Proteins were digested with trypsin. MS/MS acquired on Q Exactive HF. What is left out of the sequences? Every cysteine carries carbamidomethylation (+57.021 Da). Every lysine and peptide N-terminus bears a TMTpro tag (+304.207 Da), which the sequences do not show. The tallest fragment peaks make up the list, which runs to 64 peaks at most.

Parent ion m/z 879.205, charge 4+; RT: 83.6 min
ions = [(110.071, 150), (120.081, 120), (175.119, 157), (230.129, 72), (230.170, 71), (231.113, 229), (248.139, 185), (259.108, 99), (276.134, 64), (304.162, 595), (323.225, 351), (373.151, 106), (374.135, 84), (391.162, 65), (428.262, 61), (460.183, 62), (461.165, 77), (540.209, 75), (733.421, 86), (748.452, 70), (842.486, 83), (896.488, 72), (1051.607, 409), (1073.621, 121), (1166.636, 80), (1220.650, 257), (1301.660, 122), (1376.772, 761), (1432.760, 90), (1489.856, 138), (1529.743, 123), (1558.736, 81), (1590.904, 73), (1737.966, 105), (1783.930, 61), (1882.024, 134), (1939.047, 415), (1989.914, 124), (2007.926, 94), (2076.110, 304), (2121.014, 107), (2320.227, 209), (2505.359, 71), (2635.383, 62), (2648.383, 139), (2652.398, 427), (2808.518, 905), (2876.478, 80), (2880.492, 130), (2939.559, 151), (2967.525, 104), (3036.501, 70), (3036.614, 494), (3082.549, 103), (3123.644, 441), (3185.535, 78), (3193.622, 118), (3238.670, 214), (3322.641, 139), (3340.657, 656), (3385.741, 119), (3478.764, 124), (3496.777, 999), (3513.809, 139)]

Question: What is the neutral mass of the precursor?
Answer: The calculation (m/z − 1.00728) × 4 returns 3512.791 Da.

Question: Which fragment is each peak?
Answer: 175.119: y1+; 304.162: y2+; 1051.607: y6+; 1166.636: y7+; 1376.772: y9+; 1489.856: y10+; 1590.904: y11+; 1737.966: y12+; 1882.024: y14+; 1939.047: y15+; 2076.110: y16+; 2320.227: y18+; 1558.736: b11-NH3+; 2007.926: b16-NH3+; 2121.014: b17-NH3+; 3193.622: b24-NH3+; 3322.641: b25-NH3+; 3513.809: p+; 748.452: internal DTVK; 110.071: imm. H; 120.081: imm. F

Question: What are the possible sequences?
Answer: QFDSPMPSPFHGGSFTLPLDTVKDER
How sure: confident

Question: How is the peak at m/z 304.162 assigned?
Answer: m/z 304.162 = y2+; the last 2 residues (ER), charge 1+.

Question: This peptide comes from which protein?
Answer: Microtubule-associated protein 2 (Map2, P15146), residues 308 to 333.

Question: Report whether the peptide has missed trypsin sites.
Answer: Uncut after K23; total 1.